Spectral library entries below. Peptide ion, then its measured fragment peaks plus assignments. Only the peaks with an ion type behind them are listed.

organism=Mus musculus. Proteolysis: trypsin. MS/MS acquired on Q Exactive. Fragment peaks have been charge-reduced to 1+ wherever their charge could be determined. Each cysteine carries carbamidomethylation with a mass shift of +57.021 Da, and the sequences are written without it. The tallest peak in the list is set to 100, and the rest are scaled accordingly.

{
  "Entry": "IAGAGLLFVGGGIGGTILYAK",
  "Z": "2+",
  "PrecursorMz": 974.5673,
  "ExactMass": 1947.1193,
  "mz": [147.113, 185.129, 218.150, 242.150, 257.125, 284.196, 299.172, 342.214, 355.232, 370.209, 381.213, 455.299, 465.285, 483.294, 494.296, 607.381, 822.471, 1049.605, 1106.622, 1205.689, 1352.758, 1465.838],
  "relInt": [16, 13, 26, 37, 28, 29, 37, 84, 14, 87, 42, 66, 22, 62, 52, 15, 40, 16, 100, 49, 47, 14],
  "label": ["y1", "b2", "y2", "b3", "int. AGAG", "int. GLL", "int. GAGL", "a5", "int. AGLL", "b5", "y3", "a6", "b6-18", "b6", "y4", "y5", "y8", "y11", "y12", "y13", "y14", "y15"]
}
P(correct): 0.99

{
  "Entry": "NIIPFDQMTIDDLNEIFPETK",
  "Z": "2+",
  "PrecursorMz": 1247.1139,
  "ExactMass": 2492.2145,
  "mz": [200.140, 217.134, 227.103, 228.135, 230.151, 244.093, 245.129, 248.161, 328.149, 341.219, 357.177, 359.195, 360.156, 456.246, 474.257, 488.215, 619.253, 621.326, 720.304, 734.408, 863.450, 1090.580, 1205.606, 1320.633, 1534.765],
  "relInt": [100, 21, 8, 61, 6, 11, 13, 28, 10, 15, 6, 6, 39, 7, 82, 28, 11, 36, 7, 7, 4, 5, 5, 11, 8],
  "label": ["a2", "int. PF-28", "int. PE", "b2", "y2-18", "int. DQ", "int. PF", "y2", "int. PET", "b3", "int. LNE", "y3-18", "int. PFD", "y4-18", "y4", "int. PFDQ", "int. PFDQM", "y5", "int. PFDQMT", "y6", "y7", "y9", "y10", "y11", "y13"]
}
P(correct): 0.99